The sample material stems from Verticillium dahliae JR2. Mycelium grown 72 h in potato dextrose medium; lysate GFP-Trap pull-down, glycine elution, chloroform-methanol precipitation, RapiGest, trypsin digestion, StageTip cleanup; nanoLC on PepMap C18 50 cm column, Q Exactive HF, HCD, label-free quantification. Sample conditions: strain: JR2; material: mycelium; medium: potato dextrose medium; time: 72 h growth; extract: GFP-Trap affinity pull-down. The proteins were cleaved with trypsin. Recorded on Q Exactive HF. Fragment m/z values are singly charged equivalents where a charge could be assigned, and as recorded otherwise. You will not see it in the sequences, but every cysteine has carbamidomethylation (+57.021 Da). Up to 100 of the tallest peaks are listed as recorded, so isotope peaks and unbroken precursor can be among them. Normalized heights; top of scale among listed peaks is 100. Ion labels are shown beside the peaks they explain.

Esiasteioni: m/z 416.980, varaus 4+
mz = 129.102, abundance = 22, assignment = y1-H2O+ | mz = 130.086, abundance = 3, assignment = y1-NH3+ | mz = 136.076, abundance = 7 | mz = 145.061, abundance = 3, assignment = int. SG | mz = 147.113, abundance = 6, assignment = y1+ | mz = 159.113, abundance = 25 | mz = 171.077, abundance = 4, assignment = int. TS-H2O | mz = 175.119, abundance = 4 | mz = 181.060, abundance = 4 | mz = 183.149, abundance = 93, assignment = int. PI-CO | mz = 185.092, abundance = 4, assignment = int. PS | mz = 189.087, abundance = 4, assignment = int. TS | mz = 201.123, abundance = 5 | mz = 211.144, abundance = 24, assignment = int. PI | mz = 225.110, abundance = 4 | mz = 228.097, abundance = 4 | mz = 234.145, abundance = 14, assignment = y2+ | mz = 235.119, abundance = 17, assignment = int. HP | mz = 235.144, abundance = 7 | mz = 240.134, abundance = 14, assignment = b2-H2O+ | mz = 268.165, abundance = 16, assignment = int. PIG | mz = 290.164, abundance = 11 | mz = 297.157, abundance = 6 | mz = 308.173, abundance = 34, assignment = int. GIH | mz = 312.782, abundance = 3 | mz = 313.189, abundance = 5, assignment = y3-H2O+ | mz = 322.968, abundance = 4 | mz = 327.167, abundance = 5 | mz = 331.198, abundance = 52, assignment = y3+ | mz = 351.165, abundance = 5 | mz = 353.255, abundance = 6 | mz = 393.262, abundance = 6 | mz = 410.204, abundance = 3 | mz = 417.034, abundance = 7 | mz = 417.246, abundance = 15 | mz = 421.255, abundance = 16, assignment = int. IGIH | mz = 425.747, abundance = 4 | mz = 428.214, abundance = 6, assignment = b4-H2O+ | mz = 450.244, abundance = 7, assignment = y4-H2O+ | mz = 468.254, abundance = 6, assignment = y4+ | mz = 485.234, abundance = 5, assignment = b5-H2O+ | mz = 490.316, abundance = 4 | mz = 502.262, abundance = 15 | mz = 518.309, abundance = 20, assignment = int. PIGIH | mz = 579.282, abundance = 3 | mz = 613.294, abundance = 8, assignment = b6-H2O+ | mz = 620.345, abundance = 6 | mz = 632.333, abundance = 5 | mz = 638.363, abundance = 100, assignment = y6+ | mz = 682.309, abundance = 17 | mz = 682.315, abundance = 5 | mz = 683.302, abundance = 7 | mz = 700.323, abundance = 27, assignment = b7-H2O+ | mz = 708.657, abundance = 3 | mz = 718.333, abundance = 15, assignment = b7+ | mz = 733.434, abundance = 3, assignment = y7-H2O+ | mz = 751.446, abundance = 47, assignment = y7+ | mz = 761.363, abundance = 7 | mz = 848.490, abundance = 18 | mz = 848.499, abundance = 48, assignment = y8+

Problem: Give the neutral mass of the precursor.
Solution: 1663.891 Da, i.e. (m/z − 1.00728) × 4.

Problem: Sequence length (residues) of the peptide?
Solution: A total of 16 residues.

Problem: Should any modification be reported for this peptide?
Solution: No modification to report.

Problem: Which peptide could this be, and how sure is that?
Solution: EKTSGQSVPIGIHPSK
Estimated probability: 0.99

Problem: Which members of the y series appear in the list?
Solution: y1, y2, y3, y4, y6, y7 and y8.